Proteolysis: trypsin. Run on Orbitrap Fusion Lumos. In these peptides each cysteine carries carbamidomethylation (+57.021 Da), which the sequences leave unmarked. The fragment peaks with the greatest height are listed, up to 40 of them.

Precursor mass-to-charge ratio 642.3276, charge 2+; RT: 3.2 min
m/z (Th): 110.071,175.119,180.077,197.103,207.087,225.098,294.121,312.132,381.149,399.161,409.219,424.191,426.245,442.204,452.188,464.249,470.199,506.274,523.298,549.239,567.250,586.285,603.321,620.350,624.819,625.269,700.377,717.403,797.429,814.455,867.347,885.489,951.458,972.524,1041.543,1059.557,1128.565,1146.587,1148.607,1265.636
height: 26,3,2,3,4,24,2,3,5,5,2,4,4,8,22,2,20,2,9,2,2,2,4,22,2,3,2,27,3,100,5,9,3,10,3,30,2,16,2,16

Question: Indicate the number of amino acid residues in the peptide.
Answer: Residue count: 13.

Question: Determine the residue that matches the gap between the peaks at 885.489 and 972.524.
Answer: The separation is 87.035, consistent with serine (S) at residue mass 87.032.

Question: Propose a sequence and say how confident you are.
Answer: HSSSAPPPPPPGR (almost certain, 99%)

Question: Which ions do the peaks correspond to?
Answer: 175.12 y_1, 426.25 y_4, 523.30 y_5, 620.35 y_6, 717.40 y_7, 814.46 y_8, 885.49 y_9, 972.52 y_10, 1059.56 y_11, 1146.59 y_12, 225.10 b_2, 312.13 b_3, 399.16 b_4, 470.20 b_5, 567.25 b_6, 409.22 y_4-NH3, 506.27 y_5-NH3, 603.32 y_6-NH3, 700.38 y_7-NH3, 797.43 y_8-NH3, 1041.54 y_11-H2O, 207.09 b_2-H2O, 294.12 b_3-H2O, 381.15 b_4-H2O, 452.19 b_5-H2O, 549.24 b_6-H2O, 197.10 a_2, 442.20 a_5, 110.07 Imm-H

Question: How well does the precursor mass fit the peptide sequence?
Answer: From the calculated m/z, 642.3282, an error of -0.9 ppm follows.